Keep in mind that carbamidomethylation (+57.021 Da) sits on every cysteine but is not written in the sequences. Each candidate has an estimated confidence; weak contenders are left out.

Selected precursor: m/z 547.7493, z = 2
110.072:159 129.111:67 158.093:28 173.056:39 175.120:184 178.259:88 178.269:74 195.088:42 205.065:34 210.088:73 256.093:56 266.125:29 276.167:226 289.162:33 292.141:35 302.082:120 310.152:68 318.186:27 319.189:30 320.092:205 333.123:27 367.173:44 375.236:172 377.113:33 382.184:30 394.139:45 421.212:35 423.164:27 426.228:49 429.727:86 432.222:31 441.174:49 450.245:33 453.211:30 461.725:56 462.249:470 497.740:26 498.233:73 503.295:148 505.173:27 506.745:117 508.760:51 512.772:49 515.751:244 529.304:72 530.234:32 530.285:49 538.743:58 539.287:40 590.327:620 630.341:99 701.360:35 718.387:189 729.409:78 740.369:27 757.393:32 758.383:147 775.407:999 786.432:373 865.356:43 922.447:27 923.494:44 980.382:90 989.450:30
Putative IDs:
- DGM[+15.9949]GQSQVTR 99%
PTMs: oxidation on M3 | Cleavages seen: 8 of 9 | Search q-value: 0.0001 | Taxon: Rhizobium etli | Stretches of unproven order: D1-G2
Fragment ions:
  775.407 y7
  590.327 y5
  515.751 prec-CH4SO++
  276.167 y2
  320.092 b3
  718.387 y6
  175.120 y1
  375.236 y3
  503.295 y4
  758.383 y7-NH3
  302.082 b3-H2O
  429.727 y8-CH4SO++
  538.743 prec-H2O++
  256.093 b3-CH4SO
  461.725 y8++
  441.174 b5-CH4SO
  173.056 b2
  701.360 y6-NH3
  205.065 GM[+15.9949] internal
  377.113 b4
  757.393 y7-H2O
  453.211 y8-NH3++
  158.093 y1-NH3
  922.447 y8
  333.123 M[+15.9949]GQ internal
  505.173 b5

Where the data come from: The analysed material came from Rhizobium etli CFN 42. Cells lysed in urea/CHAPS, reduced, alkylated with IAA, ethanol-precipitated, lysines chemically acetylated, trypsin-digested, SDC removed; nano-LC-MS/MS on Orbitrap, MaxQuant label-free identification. Peptides were generated by digestion with trypsin. Instrument = LTQ; fragmentation = HCD.